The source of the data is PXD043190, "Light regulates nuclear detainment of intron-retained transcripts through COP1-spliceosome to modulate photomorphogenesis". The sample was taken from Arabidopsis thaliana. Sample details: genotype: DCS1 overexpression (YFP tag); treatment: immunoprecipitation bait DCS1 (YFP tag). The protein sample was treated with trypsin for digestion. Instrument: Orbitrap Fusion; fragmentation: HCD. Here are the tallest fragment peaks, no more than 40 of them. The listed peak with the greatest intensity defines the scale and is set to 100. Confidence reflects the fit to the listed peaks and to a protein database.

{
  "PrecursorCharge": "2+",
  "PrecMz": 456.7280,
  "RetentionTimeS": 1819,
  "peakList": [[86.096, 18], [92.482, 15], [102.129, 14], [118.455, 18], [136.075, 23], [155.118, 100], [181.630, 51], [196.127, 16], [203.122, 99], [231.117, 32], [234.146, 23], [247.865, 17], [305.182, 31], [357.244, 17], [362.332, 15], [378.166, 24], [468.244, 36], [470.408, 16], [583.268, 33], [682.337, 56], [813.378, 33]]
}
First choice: VMVDYASK
Estimated confidence: confident
Close rivals: n/a
Mods: none
Formula: C40H65N9O13S
Calculated monoisotopic mass: 911.4423 Da
Share of listed intensity explained: 57%
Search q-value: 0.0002
Neutral mass: 911.441 Da
Order not fixed by the main ion series: S7-K8
What each peak is:
mz,ion
234.15,y2 +SK
305.18,y3 +A
468.24,y4 +Y
583.27,y5 +D
682.34,y6 +V
813.38,y7 +M
231.12,b2 +VM
203.12,a2
378.17,int. VDY
136.08,imm. Y